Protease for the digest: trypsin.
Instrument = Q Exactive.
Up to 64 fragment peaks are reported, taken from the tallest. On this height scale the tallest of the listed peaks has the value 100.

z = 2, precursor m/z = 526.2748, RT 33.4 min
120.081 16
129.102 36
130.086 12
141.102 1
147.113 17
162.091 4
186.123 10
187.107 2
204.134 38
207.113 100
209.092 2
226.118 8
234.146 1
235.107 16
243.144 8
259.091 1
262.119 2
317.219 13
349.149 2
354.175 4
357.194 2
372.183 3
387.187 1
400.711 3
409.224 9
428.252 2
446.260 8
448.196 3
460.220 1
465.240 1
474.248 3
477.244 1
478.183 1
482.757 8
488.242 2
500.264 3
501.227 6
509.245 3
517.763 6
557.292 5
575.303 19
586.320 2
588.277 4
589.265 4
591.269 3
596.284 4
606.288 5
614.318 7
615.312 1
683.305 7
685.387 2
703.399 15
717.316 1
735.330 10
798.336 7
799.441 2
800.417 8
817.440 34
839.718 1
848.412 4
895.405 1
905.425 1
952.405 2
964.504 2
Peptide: SFNKEEIGK (confidence 99%)
Calculated mass: 1050.5346 Da
Share of listed intensity explained: 85%
Cleavages seen: 8 of 8
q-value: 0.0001
Neutral mass: 1050.535 Da
Fragment assignments:
120.081 16 imm F
129.102 36 y(1)-H2O
130.086 12 y(1)-NH3
141.102 1 ?
147.113 17 y(1)
162.091 4 ?
186.123 10 y(2)-H2O
187.107 2 y(2)-NH3
204.134 38 y(2)
207.113 100 a(2)
209.092 2 ?
226.118 8 ?
234.146 1 ?
235.107 16 b(2)
243.144 8 int NK
259.091 1 int EE
262.119 2 int FN
317.219 13 y(3)
349.149 2 b(3)
354.175 4 ?
357.194 2 ?
372.183 3 ?
387.187 1 int KEE
400.711 3 y(7)-NH3 2+
409.224 9 y(7) 2+
428.252 2 y(4)-H2O
446.260 8 y(4)
448.196 3 ?
460.220 1 b(4)-NH3
465.240 1 ?
474.248 3 y(8)-NH3 2+
477.244 1 b(4)
478.183 1 ?
482.757 8 y(8) 2+
488.242 2 ?
500.264 3 ?
501.227 6 int NKEE
509.245 3 ?
517.763 6 precursor-NH3 2+
557.292 5 y(5)-H2O
575.303 19 y(5)
586.320 2 ?
588.277 4 b(5)-H2O
589.265 4 b(5)-NH3
591.269 3 ?
596.284 4 ?
606.288 5 b(5)
614.318 7 ?
615.312 1 ?
683.305 7 ?
685.387 2 y(6)-H2O
703.399 15 y(6)
717.316 1 b(6)-H2O
735.330 10 b(6)
798.336 7 ?
799.441 2 ?
800.417 8 y(7)-NH3
817.440 34 y(7)
839.718 1 ?
848.412 4 b(7)
895.405 1 ?
905.425 1 ?
952.405 2 ?
964.504 2 y(8)